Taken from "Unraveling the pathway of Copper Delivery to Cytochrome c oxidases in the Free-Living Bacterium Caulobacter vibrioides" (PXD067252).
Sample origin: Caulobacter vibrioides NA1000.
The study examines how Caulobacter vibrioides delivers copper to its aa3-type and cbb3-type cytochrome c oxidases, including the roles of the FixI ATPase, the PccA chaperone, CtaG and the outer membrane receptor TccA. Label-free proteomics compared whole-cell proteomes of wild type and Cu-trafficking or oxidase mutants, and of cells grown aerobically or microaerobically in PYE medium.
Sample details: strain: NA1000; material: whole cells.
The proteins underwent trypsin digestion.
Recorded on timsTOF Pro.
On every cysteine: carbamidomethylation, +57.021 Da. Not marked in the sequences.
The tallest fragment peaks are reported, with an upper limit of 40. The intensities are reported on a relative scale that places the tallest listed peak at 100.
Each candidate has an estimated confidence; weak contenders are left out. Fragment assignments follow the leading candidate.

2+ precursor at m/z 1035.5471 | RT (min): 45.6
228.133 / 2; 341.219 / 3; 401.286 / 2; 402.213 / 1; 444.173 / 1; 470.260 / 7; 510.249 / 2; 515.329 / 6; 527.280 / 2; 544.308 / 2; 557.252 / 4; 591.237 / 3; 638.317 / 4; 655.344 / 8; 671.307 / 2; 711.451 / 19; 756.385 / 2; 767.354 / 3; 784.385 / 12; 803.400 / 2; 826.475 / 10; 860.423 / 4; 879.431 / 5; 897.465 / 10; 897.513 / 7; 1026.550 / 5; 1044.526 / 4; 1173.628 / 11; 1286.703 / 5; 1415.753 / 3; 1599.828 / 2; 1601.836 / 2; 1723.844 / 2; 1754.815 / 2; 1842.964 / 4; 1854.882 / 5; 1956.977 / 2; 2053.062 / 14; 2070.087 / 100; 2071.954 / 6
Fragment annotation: 401.286 y3 +LIR, 515.329 y4 +N, 711.451 y6 +PV, 826.475 y7 +D, 897.513 y8 +A, 1026.550 y9 +E, 1173.628 y10 +F, 1286.703 y11 +I, 1415.753 y12 +E, 1842.964 y16, 1956.977 y17 +N, 228.133 b2 +LN, 341.219 b3 +I, 470.260 b4 +E, 527.280 b5 +G, 655.344 b6 +Q, 784.385 b7 +E, 897.465 b8 +I, 1044.526 b9 +F, 510.249 b5-NH3, 638.317 b6-NH3, 767.354 b7-NH3, 756.385 a7, 2070.087 precursor, 444.173 int EGQE
Peptide matches:
- LNIEGQEIFEADPVNLIR [confident]
Chemical formula: C92H148N24O30; Error: +0.2 ppm; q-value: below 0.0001; Protein: Bifunctional uridylyltransferase/uridylyl-removing enzyme (glnD, B8GWX0); Organism: Caulobacter vibrioides; Measured neutral mass: 2069.080 Da; Residues whose order the peaks leave open: P13-V14, L16-R18